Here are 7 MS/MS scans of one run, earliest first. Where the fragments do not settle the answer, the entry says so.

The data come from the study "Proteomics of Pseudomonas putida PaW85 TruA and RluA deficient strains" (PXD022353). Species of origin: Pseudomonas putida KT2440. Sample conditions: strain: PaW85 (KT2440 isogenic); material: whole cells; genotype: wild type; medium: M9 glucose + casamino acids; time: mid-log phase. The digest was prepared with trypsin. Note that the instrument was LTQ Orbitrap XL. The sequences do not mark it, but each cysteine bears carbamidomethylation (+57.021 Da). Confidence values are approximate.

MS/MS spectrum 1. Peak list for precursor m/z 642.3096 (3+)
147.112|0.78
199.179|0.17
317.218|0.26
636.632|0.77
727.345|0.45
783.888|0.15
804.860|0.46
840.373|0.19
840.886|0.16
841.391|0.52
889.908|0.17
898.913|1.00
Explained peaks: y1 (147.112); y3 (317.218); y12^2 (727.345); y13^2 (783.888); y15^2 (898.913); b13^2 (804.860); b14^2 (840.373); b15^2 (889.908); precursor-NH3^3 (636.632)
First choice: KDDICYATQNRQDAVK
Match probability: 90%
Chemical formula: C79H129N25O29S; Theoretical neutral mass: 1923.9109 Da; Observed mass: 1923.907 Da; Order not shown by the fragments: C5-D13

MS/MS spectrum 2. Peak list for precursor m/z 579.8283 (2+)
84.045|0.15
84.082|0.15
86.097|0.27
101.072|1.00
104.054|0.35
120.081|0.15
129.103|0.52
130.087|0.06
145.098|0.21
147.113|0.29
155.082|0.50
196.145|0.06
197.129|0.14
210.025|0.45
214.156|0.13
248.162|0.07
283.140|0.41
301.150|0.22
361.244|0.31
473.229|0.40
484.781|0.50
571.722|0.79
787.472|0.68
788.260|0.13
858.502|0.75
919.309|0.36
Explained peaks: y1 (147.113); y2 (248.162); y3 (361.244); y8 (787.472); y9 (858.502); b3 (301.150); y1-H2O (129.103); y1-NH3 (130.087); y10-H2O^2 (484.781); b2-H2O (155.082); b3-H2O (283.140); a2 (145.098); imm. Q-NH3 (84.045); imm. K-NH3 (84.082); imm. L/I (86.097); imm. Q (101.072)
First choice: ATQAGANAILTK
Match probability: 90%
Chemical formula: C49H87N15O17; Theoretical neutral mass: 1157.6404 Da; Observed mass: 1157.642 Da; Order not shown by the fragments: A1-Q3, G5-I9

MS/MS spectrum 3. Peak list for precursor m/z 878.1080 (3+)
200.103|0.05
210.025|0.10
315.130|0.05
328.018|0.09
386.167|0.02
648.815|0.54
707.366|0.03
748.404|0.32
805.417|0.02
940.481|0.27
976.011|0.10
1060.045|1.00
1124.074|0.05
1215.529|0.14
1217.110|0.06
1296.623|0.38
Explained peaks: y15^2 (805.417); y18^2 (940.481); y19^2 (976.011); y21^2 (1060.045); y22^2 (1124.074); y24^2 (1217.110); b2 (200.103); b4 (386.167); int QGE (315.130)
First choice: AQGEQPAAGNVTPAITGASSYTTQRR
Match probability: 60%
Observed mass: 2631.302 Da

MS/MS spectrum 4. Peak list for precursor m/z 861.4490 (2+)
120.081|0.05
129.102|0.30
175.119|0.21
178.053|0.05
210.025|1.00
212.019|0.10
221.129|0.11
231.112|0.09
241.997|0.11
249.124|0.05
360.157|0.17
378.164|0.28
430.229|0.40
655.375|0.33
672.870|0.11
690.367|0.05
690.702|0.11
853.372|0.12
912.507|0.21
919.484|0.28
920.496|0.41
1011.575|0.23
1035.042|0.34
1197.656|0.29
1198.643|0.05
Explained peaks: y4 (430.229); y6 (655.375); y8 (912.507); y9 (1011.575); y10 (1197.656); y11^2 (672.870); b2 (249.124); b3 (378.164); y1-H2O (129.102); b2-H2O (231.112); b3-H2O (360.157); a2 (221.129); imm. F (120.081)
First choice: FTEFWVEKPKPADK
Match probability: 99%
Chemical formula: C83H120N18O22; Theoretical neutral mass: 1720.8825 Da; Observed mass: 1720.883 Da; Order not shown by the fragments: F1-T2, E7-K8, P9-K10, P11-K14

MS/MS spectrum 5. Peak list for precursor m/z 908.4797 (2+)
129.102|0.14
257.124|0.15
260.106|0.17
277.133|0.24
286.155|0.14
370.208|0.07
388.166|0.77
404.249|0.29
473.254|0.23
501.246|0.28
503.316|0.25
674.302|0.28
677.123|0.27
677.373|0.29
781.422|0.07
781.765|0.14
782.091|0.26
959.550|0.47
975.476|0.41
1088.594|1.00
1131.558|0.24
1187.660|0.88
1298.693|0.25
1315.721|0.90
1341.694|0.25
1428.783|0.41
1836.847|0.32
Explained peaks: y4 (404.249); y5 (503.316); y10 (959.550); y11 (1088.594); y12 (1187.660); y13 (1315.721); b3 (260.106); b4 (388.166); b5 (501.246); y1-H2O (129.102); y13-NH3 (1298.693); a5 (473.254); int GAQ (257.124); int QIQ (370.208)
First choice: MGAQIQVEGNTAIVTGVK
Match probability: 90%
Chemical formula: C77H134N22O26S; Theoretical neutral mass: 1814.9560 Da; Observed mass: 1814.945 Da; Order not shown by the fragments: M1-A3, G9-I13, T15-K18

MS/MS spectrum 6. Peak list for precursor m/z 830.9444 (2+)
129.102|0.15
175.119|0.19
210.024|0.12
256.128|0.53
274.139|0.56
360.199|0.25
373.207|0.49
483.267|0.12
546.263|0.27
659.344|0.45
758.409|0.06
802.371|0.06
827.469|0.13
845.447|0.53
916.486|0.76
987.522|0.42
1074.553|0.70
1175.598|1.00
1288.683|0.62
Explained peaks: y1 (175.119); y3 (360.199); y5 (546.263); y6 (659.344); y7 (758.409); y8 (845.447); y9 (916.486); y10 (987.522); y11 (1074.553); y12 (1175.598); y13 (1288.683); b3 (274.139); b4 (373.207); b3-H2O (256.128)
First choice: SSVVLTSAASVLADNAR
Match probability: 50%
Also possible: SSVVLTSAASVIADNAR, probability 50%
I/L variants: identical fragment masses.
Observed mass: 1659.874 Da

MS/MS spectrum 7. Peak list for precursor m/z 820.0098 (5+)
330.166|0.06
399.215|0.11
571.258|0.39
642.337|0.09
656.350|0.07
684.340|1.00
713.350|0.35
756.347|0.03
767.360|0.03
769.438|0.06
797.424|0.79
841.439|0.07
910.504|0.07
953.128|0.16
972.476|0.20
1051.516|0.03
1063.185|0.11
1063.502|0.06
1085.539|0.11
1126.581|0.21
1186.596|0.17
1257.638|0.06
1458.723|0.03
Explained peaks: y6 (642.337); y8 (841.439); y9 (972.476); y10 (1085.539); y11 (1186.596); y12 (1257.638); y14 (1458.723); y20^2 (1051.516); y27^3 (953.128); b6 (571.258); b7 (684.340); b8 (797.424); b8^2 (399.215); b9 (910.504); b11 (1126.581); int LTD (330.166)
First choice: RGNDGALILTDLPFMAHATPEQAFANSATLMQAGAHMVK
Match probability: 90%
Chemical formula: C178H283N51O54S3; Theoretical neutral mass: 4095.0129 Da; Observed mass: 4095.013 Da; Order not shown by the fragments: R1-A6, T10-D11, P13-T19, P20-A25, N26-S27, Q32-A33, G34-K39